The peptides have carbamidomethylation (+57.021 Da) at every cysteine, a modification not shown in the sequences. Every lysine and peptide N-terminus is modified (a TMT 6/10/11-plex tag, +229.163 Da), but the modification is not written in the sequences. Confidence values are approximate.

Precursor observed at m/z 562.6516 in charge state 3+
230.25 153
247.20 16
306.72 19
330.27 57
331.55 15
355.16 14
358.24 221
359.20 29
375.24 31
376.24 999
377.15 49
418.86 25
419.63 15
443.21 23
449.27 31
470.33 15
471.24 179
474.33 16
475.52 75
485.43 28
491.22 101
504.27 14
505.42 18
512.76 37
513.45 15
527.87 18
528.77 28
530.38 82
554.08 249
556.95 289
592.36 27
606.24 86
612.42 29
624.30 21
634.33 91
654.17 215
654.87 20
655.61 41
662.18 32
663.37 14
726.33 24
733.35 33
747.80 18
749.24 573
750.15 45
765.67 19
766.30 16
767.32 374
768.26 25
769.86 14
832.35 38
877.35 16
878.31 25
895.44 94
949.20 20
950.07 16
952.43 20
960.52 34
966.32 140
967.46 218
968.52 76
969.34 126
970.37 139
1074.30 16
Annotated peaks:
  376.24 y1 +K
  612.42 y3 +HV
  726.33 y4 +N
  512.76 y7^2 +AVQ
  662.18 b4
  733.35 b5 +A
  832.35 b6 +V
  960.52 b7 +Q
  606.24 b9^2 +NH
  528.77 b8-H2O^2
  634.33 a4
  358.24 y1-H2O or b5-H2O^2
  556.95 precursor-H2O^3
  377.15 y1 isotope
  663.37 b4 isotope
Proposed peptide: TMAEAVQNHVK, almost certain, 99%
Calculated monoisotopic mass: 1684.9336 Da
Share of listed intensity explained: 36%
Bonds covered: 7 of 10
From protein: Thioredoxin reductase 2, mitochondrial (Txnrd2, Q9JLT4)
Observed mass: 1684.933 Da

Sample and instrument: Sample organism: Mus musculus. For digestion, trypsin was used. Fragmentation by CID. Low-resolution MS/MS; allow 0.5 m/z on fragment masses.